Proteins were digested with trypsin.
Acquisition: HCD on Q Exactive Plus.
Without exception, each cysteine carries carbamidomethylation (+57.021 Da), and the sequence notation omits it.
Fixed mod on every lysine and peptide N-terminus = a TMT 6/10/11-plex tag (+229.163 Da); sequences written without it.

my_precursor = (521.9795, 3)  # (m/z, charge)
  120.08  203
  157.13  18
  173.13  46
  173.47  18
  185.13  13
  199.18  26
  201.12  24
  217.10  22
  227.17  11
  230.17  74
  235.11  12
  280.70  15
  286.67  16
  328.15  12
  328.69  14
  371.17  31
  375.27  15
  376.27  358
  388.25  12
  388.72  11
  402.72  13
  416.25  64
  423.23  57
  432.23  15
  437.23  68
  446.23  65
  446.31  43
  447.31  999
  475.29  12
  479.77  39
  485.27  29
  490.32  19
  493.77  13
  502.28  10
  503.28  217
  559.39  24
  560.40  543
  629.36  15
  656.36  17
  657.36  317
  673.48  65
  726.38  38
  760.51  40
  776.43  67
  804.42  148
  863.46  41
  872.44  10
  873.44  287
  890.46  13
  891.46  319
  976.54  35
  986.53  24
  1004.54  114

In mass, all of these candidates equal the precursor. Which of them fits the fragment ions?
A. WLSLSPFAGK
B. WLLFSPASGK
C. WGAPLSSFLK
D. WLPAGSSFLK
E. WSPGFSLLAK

Answer: E

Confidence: 0.99
Labelled peaks: y(2) at 447.31; y(3) at 560.40; y(1) at 376.27; b(6) at 891.46; b(4) at 657.36; b(6)-H2O at 873.44; b(2) at 503.28; immonium F at 120.08; b(5) at 804.42; b(7) at 1004.54; intact tag at 230.17; a(5) at 776.43; y(4) at 673.48; b(1) at 416.25; int(SL-CO) at 173.13; a(6) at 863.46; y(5) at 760.51; a(7) at 976.54; b(2)-H2O at 485.27; int(LL-CO) at 199.18; int(SL) at 201.12; b(7)-H2O at 986.53; int(FS-H2O) at 217.10; int(LA-CO) at 157.13; y(3) 2+ at 280.70; a(4) at 629.36; int(LA) at 185.13; int(FS) at 235.11; a(1) at 388.25; a(2) at 475.29; int(LL) at 227.17